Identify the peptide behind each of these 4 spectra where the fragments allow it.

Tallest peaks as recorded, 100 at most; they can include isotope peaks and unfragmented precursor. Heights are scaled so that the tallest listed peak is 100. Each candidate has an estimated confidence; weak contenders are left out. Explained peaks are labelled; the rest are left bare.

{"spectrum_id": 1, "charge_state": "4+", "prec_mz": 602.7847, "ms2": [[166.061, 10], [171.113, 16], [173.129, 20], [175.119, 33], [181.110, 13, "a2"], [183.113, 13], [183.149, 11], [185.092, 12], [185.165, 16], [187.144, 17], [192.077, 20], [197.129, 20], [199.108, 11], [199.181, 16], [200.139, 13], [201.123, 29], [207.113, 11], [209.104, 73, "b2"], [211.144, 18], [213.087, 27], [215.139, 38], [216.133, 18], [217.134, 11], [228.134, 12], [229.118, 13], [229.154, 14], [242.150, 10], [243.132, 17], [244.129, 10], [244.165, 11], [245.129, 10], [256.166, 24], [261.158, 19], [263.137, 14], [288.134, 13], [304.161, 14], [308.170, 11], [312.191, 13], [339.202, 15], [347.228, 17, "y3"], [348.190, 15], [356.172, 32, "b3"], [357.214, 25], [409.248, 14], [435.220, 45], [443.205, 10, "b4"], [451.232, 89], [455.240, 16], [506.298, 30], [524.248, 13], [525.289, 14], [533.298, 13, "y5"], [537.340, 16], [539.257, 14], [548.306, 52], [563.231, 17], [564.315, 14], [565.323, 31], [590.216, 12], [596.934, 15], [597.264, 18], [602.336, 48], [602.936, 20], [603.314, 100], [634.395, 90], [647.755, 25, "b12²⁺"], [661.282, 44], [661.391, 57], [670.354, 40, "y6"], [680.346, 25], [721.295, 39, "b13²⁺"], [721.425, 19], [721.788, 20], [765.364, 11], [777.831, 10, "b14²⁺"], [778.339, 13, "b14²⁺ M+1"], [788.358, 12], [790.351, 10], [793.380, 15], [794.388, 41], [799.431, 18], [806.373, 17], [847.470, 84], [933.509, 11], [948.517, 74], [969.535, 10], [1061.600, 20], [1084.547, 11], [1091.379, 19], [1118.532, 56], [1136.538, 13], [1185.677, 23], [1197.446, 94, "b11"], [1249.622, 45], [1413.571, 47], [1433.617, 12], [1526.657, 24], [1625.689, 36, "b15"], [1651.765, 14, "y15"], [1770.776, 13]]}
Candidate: AHFSISNSAEDPFIAIHADSKL with a calcium ion in place of two protons (+37.947 Da) (unlocalised) - very likely

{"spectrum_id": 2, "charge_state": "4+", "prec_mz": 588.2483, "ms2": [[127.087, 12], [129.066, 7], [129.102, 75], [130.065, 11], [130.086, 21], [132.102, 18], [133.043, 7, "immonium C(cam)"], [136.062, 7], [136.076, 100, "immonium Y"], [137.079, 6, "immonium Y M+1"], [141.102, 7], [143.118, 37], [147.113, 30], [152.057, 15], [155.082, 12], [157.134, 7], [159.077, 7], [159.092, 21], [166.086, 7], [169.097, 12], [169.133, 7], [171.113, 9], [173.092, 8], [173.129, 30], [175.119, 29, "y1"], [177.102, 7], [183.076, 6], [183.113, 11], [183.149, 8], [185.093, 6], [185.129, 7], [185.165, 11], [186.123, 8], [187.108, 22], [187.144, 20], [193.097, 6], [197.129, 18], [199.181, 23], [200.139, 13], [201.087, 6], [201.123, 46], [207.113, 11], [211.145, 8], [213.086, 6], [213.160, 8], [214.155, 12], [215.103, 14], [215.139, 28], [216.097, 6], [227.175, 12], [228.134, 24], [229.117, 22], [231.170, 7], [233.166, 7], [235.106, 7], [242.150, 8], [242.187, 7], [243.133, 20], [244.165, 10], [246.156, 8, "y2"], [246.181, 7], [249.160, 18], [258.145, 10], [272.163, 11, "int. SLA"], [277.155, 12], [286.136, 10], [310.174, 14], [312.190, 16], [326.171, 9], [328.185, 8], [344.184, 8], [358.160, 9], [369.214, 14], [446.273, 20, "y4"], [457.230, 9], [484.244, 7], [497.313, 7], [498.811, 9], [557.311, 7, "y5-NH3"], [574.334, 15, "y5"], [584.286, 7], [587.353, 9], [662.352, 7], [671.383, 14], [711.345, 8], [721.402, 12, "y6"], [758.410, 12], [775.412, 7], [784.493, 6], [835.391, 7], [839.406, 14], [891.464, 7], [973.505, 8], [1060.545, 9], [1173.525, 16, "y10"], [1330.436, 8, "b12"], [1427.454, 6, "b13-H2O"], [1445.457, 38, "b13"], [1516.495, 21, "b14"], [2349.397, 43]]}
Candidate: SGTAHEYSSC[Carbamidomethyl]PDDAIFQSLAR + a calcium ion in place of two protons (+37.947 Da) (site open) - toss-up

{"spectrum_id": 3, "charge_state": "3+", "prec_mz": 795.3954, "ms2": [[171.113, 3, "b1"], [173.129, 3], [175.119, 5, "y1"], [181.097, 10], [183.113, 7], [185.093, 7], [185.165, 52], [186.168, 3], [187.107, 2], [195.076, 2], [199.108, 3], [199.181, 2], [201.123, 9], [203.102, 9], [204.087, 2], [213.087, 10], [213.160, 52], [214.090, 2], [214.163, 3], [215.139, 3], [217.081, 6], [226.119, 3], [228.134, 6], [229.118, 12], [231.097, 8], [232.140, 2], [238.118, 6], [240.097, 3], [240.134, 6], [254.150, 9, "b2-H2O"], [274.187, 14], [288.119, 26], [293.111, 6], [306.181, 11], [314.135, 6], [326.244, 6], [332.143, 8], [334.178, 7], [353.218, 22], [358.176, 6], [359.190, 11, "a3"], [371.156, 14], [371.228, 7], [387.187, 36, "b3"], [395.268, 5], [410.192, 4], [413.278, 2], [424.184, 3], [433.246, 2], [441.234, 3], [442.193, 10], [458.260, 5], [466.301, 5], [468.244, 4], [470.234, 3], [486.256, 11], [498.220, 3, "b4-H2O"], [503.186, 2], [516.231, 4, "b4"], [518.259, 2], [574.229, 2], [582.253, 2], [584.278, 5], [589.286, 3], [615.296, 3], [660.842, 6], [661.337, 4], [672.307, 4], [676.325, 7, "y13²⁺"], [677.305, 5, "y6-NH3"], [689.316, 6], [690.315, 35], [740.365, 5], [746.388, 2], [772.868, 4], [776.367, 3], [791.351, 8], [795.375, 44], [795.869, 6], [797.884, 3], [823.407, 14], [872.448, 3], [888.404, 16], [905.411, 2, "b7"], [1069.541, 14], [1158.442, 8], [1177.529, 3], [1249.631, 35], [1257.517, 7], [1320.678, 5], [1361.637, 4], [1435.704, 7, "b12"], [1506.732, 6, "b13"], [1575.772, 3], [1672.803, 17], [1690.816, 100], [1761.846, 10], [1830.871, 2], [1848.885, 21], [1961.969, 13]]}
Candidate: [Carbamidomethyl]-ITDEFIEKSVSEALASFNGNR - long shot

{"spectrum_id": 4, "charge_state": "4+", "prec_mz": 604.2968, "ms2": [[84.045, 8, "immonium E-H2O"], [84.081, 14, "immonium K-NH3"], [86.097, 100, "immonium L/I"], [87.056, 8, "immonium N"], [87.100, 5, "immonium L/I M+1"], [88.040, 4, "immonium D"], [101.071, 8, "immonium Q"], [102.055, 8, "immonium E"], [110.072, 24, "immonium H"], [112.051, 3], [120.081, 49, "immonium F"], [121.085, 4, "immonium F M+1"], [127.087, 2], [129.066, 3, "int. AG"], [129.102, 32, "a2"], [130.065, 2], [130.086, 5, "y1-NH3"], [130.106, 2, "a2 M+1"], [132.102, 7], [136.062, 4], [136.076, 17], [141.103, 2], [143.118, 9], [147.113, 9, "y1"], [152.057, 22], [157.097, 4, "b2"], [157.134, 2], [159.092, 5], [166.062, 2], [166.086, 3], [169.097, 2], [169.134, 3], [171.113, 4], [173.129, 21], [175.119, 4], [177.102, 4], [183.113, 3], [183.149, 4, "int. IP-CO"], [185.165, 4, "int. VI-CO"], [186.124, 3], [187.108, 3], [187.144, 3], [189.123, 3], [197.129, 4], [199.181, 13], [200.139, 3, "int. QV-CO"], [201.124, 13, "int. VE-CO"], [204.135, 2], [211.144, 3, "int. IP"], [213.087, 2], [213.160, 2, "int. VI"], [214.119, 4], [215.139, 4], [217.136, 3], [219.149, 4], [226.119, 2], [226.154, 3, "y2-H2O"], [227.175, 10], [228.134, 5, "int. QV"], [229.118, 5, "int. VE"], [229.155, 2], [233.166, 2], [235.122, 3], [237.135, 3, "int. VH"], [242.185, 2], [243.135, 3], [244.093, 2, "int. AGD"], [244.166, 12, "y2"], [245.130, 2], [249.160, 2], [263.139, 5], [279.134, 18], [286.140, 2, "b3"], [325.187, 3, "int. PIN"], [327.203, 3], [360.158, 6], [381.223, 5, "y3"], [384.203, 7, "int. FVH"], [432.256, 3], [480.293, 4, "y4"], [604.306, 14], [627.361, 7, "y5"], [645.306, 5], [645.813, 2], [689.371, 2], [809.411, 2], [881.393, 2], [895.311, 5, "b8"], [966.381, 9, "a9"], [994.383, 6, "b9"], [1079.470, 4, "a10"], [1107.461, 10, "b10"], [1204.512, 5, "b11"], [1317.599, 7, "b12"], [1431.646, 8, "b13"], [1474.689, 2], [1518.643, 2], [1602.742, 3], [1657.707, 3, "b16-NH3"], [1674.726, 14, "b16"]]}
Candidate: GVEEGQEQVIPINAGDLFVHPK with a calcium ion in place of two protons (+37.947 Da) (unlocalised) - very likely
Protein: Chymotrypsin-like elastase family member 3B (Cela3b, Q9CQ52)

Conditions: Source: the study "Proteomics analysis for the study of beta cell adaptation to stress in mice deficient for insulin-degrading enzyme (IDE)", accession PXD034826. Species of origin: Mus musculus. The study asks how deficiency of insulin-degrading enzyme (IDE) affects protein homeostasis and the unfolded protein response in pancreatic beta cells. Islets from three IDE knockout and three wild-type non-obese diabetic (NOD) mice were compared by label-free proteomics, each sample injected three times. Proteolysis: trypsin. The data come from timsTOF. Note that fragments of known charge are reported as if singly charged.